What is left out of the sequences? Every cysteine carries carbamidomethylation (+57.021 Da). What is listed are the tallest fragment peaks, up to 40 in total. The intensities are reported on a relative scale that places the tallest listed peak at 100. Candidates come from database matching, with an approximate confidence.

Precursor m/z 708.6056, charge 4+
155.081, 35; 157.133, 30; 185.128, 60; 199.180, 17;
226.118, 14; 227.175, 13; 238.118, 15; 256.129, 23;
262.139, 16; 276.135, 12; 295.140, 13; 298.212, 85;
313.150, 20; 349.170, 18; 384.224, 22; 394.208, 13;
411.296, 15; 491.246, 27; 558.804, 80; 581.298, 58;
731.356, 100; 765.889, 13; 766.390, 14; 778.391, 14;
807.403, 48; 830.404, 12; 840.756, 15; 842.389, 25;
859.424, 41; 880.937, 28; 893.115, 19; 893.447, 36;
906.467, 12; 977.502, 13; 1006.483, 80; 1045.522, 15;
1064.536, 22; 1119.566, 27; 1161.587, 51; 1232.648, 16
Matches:
* GPTGVSGSVSNKTEGLEDLRAAVDAASDK (0.90)
Modifications: none
Formula: C116H195N35O47
Monoisotopic mass: 2830.3945 Da
Intensity explained: 42%
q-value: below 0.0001
Species: Ruegeria pomeroyi
Measured neutral mass: 2830.393 Da
Stretches of unproven order: G1-P2, G7-V9, S10-K12, G15-D18, L19-D24, D28-K29
Fragment matches:
558.80	y11 2+
807.40	y24 3+
859.42	y26 3+
893.45	y27 3+ isotope
155.08	b2
880.94	y17 2+
491.25	y5
256.13	b3
313.15	b4
893.12	y27 3+
349.17	y3
262.14	y2
1045.52	y20 2+
238.12	b3-H2O
766.39	y15 2+ isotope
778.39	y23 3+
295.14	b4-H2O
765.89	y15 2+
394.21	b5-H2O
830.40	y16 2+
Further peaks fit a co-eluting peptide: AILIFQPAEETGK (2+), giving b2 185.13, b3 298.21, b4 411.30, y7 731.36, y9 1006.48, y10 1119.57, y11 1232.65

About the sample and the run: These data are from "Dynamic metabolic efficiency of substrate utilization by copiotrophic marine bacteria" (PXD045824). Organisms in this study: Alteromonas macleodii and Ruegeria pomeroyi DSS-3. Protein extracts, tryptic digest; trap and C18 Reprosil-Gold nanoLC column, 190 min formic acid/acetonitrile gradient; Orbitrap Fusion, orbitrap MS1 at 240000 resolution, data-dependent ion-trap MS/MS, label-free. Recorded for this sample: strain: DSS-3; material: cells; medium: acetate. The sample was digested using trypsin. Recorded on Orbitrap Fusion.